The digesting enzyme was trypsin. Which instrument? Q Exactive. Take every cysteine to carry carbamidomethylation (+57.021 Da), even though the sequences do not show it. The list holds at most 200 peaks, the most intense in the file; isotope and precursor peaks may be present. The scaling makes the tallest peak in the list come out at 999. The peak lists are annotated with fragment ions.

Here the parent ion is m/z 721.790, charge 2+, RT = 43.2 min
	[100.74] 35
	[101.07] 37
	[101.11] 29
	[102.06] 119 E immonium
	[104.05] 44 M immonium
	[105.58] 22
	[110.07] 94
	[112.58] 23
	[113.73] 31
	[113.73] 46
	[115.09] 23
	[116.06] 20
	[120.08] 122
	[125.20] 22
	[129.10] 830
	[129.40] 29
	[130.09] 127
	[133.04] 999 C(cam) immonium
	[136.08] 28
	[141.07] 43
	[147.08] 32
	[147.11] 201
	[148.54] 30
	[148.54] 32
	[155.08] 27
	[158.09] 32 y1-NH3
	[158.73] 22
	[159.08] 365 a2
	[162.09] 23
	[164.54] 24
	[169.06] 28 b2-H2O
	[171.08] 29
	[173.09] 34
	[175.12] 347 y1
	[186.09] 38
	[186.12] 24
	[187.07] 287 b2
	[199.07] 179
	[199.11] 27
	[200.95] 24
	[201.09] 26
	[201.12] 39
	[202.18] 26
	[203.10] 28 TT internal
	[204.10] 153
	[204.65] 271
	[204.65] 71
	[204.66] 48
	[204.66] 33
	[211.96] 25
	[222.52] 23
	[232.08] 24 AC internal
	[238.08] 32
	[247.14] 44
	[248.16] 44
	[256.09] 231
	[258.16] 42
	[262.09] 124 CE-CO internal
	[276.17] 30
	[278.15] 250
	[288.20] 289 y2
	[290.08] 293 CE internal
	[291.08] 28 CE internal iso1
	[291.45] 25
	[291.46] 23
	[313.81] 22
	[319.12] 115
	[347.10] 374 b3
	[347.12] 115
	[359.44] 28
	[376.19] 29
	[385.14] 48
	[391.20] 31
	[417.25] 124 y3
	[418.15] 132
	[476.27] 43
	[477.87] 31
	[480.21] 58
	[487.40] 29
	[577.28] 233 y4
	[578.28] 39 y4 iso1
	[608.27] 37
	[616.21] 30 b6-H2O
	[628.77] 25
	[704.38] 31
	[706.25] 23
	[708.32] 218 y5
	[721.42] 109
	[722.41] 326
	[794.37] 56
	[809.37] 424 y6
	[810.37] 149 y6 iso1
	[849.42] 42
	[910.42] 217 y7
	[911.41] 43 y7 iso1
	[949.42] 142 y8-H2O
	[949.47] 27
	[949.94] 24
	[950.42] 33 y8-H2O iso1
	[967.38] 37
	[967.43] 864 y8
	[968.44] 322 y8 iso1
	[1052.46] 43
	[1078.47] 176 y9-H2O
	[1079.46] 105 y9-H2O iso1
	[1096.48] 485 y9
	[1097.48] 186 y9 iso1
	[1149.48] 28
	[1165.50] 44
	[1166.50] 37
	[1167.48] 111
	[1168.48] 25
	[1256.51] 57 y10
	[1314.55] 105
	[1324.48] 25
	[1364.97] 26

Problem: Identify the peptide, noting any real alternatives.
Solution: DACEGTTMCEIR
P(correct): 99%
Likely also present: KFDEESVQSDMK, charge 2, m/z 721.83; its peaks: y1 147.11, b2 276.17, y2 278.15, b3 391.20, y4 480.21, y5 608.27, y7 794.37, y9 1052.46, b10 1165.50, y10 1167.48, y11 1314.55